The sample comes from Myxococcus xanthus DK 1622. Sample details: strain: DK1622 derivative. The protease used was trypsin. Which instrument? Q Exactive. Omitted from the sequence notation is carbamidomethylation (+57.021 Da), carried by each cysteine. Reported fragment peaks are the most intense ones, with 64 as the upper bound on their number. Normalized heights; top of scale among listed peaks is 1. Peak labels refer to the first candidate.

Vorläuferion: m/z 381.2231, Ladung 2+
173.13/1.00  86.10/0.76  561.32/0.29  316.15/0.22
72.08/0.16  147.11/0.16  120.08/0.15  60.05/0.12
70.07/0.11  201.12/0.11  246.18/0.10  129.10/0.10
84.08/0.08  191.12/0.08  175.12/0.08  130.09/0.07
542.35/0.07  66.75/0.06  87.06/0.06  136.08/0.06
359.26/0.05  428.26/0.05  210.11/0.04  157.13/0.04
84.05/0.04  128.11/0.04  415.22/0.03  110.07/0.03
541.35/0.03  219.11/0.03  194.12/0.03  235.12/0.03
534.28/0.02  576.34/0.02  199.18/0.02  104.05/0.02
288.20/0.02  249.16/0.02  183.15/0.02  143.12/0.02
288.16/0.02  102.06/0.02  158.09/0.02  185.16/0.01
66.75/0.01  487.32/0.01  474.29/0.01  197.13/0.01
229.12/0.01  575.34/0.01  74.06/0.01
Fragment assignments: y1 147.11; y2 246.18; y3 359.26; y4 474.29; y5 561.32; b2 201.12; b3 288.16; y1-H2O 129.10; y1-NH3 130.09; a1 60.05; a2 173.13; int DL 229.12; int LSD 316.15; int SDLV 415.22; immonium V 72.08; immonium K-NH3 84.08; immonium L/I 86.10
Best candidate: SLSDLVK (prob. 99%)
Mods: none; Precursor error: -1.9 ppm; Intensity explained: 72%; Bonds covered: 5 of 6; Protein: arsenite-transporting ATPase (MXAN_4041, Q1D553); Measured neutral mass: 760.432 Da